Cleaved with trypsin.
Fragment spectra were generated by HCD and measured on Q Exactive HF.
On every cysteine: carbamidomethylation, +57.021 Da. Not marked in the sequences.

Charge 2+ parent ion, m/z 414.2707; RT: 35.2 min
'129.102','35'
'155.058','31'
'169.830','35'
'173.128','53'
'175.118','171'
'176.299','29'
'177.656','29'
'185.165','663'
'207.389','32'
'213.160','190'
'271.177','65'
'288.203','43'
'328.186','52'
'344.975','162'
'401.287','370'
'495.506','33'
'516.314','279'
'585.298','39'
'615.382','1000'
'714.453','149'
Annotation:
y5 615.382
a2 185.165
y3 401.287
y4 516.314
b2 213.160
y1 175.118
y6 714.453
y2-NH3 271.177
VDL internal 328.186
y2 288.203
Rank 1: LVVDLIR
Estimated confidence: 0.99
Alternatives: -
Molecular formula: C38H70N10O10
Error: -1.0 ppm
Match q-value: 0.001
Observed mass: 826.527 Da
Order not fixed by the main ion series: none